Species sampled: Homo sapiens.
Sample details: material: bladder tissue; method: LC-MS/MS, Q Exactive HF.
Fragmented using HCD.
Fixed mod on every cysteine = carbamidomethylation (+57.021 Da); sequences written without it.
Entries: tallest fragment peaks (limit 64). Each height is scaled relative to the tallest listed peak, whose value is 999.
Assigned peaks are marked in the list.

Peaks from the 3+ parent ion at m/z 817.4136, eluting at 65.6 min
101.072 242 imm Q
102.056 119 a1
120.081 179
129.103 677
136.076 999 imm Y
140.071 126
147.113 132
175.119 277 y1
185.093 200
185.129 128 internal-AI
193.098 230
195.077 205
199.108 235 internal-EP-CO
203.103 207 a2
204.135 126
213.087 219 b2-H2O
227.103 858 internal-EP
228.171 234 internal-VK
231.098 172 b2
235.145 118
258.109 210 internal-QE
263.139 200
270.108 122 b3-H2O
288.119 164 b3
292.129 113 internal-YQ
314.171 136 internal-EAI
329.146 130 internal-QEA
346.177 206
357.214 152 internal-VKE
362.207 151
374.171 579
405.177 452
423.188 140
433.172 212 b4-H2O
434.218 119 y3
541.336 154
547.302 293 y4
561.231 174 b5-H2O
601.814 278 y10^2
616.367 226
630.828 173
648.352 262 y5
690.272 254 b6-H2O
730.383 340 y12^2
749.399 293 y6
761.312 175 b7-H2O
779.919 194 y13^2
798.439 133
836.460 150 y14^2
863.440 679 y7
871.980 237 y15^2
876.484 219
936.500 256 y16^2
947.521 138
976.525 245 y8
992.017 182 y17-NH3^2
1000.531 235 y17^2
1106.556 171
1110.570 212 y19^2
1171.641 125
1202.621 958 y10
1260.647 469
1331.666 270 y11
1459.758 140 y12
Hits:
1. ETGYQEAIVKEPEINTTLQMR (99%)
Formula: C105H172N28O37S
Error: +1.3 ppm
Bonds covered: 17 of 20
Protein's organism: Homo sapiens